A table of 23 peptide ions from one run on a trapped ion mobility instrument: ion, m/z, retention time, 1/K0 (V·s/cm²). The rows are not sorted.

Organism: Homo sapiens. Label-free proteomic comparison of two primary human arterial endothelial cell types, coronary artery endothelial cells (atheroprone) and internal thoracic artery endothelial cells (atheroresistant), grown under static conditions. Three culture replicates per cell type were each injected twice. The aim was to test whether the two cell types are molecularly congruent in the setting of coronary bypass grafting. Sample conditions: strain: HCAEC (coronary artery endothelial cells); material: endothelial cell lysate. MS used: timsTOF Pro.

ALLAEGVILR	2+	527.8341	27.1	0.900
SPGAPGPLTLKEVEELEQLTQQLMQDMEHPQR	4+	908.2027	46.8	1.063
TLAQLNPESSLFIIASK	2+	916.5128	37.4	1.164
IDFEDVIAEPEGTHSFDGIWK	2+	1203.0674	37.3	1.274
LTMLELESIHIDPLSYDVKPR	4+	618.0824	36.6	0.932
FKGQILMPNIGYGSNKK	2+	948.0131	21.5	1.166
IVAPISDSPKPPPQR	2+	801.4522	14.6	1.110
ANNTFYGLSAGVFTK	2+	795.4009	30.4	1.075
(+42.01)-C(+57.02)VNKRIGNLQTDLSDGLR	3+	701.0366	24.0	1.017
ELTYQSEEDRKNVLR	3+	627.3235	12.6	0.900
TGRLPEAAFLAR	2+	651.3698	20.9	0.991
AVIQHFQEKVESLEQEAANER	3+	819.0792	27.3	1.063
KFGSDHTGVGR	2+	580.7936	6.7	0.909
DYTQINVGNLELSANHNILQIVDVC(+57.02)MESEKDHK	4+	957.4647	40.6	1.132
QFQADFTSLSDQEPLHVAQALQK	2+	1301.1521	32.8	1.276
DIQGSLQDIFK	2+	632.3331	33.3	0.948
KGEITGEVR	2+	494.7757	7.3	0.861
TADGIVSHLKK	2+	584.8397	10.3	0.950
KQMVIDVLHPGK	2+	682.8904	17.4	1.005
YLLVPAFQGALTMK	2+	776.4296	37.9	1.073
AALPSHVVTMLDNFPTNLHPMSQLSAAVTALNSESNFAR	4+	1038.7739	44.0	1.076
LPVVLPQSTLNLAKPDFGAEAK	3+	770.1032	33.2	1.031
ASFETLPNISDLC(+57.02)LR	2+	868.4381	35.5	1.117